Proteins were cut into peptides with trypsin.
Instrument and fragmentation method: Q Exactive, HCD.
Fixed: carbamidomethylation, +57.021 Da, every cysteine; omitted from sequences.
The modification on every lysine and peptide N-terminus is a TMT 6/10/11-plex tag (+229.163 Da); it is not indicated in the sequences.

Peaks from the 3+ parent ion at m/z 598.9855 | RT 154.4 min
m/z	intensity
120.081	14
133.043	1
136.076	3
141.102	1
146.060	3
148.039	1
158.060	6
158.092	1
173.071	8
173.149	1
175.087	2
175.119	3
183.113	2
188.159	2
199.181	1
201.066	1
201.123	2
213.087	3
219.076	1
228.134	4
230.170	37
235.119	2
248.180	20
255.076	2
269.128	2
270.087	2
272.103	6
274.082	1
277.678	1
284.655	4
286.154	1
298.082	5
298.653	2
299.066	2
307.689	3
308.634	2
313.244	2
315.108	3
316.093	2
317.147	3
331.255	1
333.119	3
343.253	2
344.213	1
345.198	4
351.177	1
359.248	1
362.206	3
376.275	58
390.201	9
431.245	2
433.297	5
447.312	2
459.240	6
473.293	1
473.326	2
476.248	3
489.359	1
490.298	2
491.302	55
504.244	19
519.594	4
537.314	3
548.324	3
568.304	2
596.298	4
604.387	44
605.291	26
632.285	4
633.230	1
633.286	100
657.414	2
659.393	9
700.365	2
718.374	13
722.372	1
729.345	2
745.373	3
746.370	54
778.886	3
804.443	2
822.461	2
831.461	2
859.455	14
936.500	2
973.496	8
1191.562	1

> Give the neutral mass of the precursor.
1793.935 Da, the result of (m/z minus 1.00728) times 3.

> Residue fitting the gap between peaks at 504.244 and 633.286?
The two peaks differ by 129.042; this matches glutamate (E), residue mass 129.043.

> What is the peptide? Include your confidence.
  CNEIINW(+31.99)LDK [90%]

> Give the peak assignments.
- 133.04: Imm-C(cam)
- 228.13: int. IN
- 230.17: whole tag
- 333.12: int. NW(+31.99)
- 359.25: y1-NH3
- 362.21: a1
- 376.28: y1
- 390.20: b1
- 431.25: y8+++
- 473.29: y2-H2O
- 476.25: a2
- 491.30: y2
- 504.24: b2
- 604.39: y3
- 605.29: a3
- 633.29: b3
- 718.37: a4
- 729.35: b4-NH3
- 746.37: b4
- 804.44: y4-H2O
- 822.46: y4
- 831.46: a5
- 859.46: b5
- 936.50: y5
- 973.50: b6
- 1191.56: b7